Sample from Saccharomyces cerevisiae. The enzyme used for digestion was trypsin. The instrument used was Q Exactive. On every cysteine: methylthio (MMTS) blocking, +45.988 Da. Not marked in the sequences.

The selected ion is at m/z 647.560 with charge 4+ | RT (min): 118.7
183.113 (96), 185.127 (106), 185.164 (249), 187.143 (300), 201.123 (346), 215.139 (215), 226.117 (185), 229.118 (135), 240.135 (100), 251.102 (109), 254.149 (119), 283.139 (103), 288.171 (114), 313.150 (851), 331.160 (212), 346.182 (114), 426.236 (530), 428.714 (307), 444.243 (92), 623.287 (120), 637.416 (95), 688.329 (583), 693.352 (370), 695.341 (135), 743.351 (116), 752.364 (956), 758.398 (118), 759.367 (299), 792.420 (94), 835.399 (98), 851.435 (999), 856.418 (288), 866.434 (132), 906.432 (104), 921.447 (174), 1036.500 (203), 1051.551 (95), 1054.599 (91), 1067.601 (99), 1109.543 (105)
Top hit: LDPGHSALDWHSLTSNPANYYTK
Reliability: 60%
Precursor neutral mass: 2586.211 Da
Marked peaks:
183.113 96 unassigned
185.127 106 unassigned
185.164 249 unassigned
187.143 300 unassigned
201.123 346 a2
215.139 215 unassigned
226.117 185 unassigned
229.118 135 b2
240.135 100 unassigned
251.102 109 unassigned
254.149 119 unassigned
283.139 103 int. NPA
288.171 114 unassigned
313.150 851 unassigned
331.160 212 unassigned
346.182 114 unassigned
426.236 530 unassigned
428.714 307 y7++
444.243 92 unassigned
623.287 120 unassigned
637.416 95 unassigned
688.329 583 y5
693.352 370 unassigned
695.341 135 unassigned
743.351 116 unassigned
752.364 956 unassigned
758.398 118 unassigned
759.367 299 y6
792.420 94 unassigned
835.399 98 unassigned
851.435 999 unassigned
856.418 288 y7
866.434 132 unassigned
906.432 104 b9
921.447 174 unassigned
1036.500 203 unassigned
1051.551 95 unassigned
1054.599 91 unassigned
1067.601 99 unassigned
1109.543 105 unassigned